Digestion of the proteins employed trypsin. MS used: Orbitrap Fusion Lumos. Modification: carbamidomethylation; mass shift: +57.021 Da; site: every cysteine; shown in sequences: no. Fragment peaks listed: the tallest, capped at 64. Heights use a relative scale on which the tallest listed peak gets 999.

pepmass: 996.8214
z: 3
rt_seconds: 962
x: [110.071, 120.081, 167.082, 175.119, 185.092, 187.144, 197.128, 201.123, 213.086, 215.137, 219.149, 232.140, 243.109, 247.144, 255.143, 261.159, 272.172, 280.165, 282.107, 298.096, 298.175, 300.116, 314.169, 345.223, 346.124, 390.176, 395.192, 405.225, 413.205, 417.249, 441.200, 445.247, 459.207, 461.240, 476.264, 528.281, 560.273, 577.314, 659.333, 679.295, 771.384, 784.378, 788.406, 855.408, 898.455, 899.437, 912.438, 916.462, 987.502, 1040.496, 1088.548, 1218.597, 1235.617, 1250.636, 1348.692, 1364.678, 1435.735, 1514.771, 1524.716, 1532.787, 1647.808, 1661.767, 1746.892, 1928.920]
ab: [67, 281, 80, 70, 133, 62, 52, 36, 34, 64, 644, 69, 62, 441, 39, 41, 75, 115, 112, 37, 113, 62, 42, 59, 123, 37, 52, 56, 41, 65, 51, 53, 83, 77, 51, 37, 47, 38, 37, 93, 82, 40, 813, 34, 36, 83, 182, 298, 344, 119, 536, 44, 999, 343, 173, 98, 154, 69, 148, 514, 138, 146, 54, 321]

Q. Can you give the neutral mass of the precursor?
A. 2987.442 Da; that is (m/z − 1.00728) times 3.

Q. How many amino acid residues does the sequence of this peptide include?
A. 26 residues in total.

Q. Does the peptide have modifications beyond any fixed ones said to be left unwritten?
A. No modifications to list.

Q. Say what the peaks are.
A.
110.07: immonium H
120.08: immonium F
175.12: y(1)
187.14: a(2)
197.13: b(2)-H2O
215.14: b(2)
255.14: y(2)-NH3
272.17: y(2)
346.12: internal-TED
390.18: internal-FNQ
405.23: internal-PGIH
441.20: b(4)-H2O
459.21: b(4)
679.30: internal-PGIHCN
784.38: y(6)
855.41: y(7)
912.44: y(8)
1040.50: y(9)
1250.64: y(11)
1364.68: y(12)
1524.72: y(13)
1661.77: y(14)
1928.92: y(17)

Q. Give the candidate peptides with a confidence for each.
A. LTEDLFNQVPGIHCNPLQGAMYAFPR [firm]